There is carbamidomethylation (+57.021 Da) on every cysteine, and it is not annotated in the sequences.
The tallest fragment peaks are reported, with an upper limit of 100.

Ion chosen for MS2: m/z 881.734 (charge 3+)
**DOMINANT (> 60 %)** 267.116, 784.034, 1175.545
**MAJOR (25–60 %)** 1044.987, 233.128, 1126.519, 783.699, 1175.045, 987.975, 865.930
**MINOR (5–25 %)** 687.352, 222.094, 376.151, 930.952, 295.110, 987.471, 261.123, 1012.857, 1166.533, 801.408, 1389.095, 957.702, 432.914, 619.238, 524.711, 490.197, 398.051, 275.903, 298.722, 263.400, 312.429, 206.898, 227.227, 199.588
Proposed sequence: MYPYDNEELDEEERTLNNQIK
ID confidence: 90%
Modifications: none; Formula: C112H171N29O43S; Calculated monoisotopic mass: 2642.1806 Da; Share of listed intensity explained: 80%; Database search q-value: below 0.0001; Source protein: Putative GTP binding protein (CTHT_0001700, G0RZ49); Organism: Chaetomium thermophilum; Neutral mass: 2642.180 Da
Assigned peaks:
267.116 a2
784.034 y19^3 isotope
1175.545 y19^2 isotope
1044.987 y17^2
233.128 int(YP-CO)
1126.519 y18^2
783.699 y19^3
1175.045 y19^2
987.975 y16^2 isotope
865.930 y14^2
687.352 y11^2
376.151 int(PYD)
295.110 b2
987.471 y16^2
261.123 int(YP)
1166.533 y19-NH3^2
801.408 y13^2
619.238 int(PYDNE)

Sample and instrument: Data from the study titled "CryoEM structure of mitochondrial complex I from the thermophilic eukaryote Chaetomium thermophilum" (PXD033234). Source species: Thermochaetoides thermophila. Recorded for this sample: material: purified mitochondrial complex I. The protein sample was treated with trypsin for digestion. The peptide ions were fragmented by HCD; the mass spectrometer was Orbitrap Fusion Lumos.